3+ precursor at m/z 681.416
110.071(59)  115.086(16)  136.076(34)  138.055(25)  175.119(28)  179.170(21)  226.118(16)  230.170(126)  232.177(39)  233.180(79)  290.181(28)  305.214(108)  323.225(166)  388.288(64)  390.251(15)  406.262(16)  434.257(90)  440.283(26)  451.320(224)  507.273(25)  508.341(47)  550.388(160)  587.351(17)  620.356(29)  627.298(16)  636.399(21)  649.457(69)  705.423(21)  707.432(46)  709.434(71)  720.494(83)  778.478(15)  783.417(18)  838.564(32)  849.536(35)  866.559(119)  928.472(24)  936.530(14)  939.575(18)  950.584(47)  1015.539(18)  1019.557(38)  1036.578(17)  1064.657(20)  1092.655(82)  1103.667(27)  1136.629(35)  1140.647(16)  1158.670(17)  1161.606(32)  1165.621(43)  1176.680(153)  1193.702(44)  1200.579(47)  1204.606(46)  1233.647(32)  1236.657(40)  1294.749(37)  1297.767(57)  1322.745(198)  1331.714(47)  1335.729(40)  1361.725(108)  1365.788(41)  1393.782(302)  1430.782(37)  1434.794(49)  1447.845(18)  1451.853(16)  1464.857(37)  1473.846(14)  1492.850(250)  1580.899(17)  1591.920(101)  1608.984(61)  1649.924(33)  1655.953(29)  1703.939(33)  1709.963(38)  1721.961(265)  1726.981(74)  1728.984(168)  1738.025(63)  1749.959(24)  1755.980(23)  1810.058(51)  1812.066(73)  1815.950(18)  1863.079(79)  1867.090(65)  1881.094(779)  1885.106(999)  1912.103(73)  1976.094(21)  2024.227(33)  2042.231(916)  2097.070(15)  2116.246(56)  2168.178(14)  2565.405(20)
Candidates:
1) [TMTpro]-EK[TMTpro]PETEAVVK[TMTpro] 0.99
Modifications: a TMTpro tag on the N-terminus, a TMTpro tag on K2 and a TMTpro tag on K10
Monoisotopic mass: 2041.2241 Da
Protein's organism: Rattus norvegicus
Measured neutral mass: 2041.226 Da
Specificity: one end was not made by the enzyme
Peak assignments: [(305.21, "whole tag"), (406.26, "a1"), (434.26, "b1"), (451.32, "y1"), (550.39, "y2"), (627.30, "PETEAV internal"), (649.46, "y3"), (720.49, "y4"), (838.56, "a2"), (849.54, "y5"), (866.56, "b2"), (950.58, "y6"), (1064.66, "a4"), (1092.66, "b4"), (1158.67, "y8-H2O"), (1176.68, "y8"), (1193.70, "b5"), (1294.75, "a6"), (1322.75, "b6"), (1365.79, "a7"), (1393.78, "b7"), (1464.86, "a8"), (1492.85, "b8"), (1591.92, "b9"), (1608.98, "y9"), (2042.23, "precursor")]

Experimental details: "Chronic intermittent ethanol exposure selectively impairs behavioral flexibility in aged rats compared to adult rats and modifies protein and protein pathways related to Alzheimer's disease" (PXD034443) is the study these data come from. Species of origin: Rattus norvegicus. The digest was prepared with trypsin. The mass spectrometer was Q Exactive HF.